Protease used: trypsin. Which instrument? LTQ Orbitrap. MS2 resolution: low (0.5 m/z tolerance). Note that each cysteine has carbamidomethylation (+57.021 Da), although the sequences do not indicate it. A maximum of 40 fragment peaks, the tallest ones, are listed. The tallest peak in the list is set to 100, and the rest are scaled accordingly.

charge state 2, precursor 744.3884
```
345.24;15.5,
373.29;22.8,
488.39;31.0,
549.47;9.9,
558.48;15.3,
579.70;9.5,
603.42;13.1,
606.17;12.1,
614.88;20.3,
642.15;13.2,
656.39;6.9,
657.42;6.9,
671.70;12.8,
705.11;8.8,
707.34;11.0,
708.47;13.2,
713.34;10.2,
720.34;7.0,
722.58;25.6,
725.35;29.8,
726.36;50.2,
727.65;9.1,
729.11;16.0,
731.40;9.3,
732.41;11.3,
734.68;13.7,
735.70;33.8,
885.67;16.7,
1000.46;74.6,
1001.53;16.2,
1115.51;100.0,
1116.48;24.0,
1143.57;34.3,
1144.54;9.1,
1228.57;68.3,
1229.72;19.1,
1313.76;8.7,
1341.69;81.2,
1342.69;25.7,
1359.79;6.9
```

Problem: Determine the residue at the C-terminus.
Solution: Lysine, i.e. K.

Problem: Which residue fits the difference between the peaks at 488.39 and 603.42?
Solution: For a gap of 115.03, the match is aspartate (D), with residue mass 115.03.

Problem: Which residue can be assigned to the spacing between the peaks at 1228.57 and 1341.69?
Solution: With a residue mass of 113.08, leucine or isoleucine (L/I) matches the gap of 113.12.

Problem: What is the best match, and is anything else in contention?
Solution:
* STRPTVNEDDLLK	very strong, 99%

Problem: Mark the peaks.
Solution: [(1115.51, "b10"), (1341.69, "b12"), (1000.46, "b9"), (1228.57, "b11"), (1143.57, "y10"), (735.70, "prec-H2O²⁺"), (488.39, "y4"), (1342.69, "b12 iso1"), (1116.48, "b10 iso1"), (373.29, "y3"), (614.88, "b11²⁺"), (1229.72, "b11 iso1"), (1001.53, "b9 iso1"), (345.24, "b3"), (558.48, "b10²⁺"), (603.42, "y5"), (732.41, "y6"), (1144.54, "y10 iso1")]

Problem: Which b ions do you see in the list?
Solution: b3, b9, b10, b11 and b12.

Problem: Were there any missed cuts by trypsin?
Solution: No.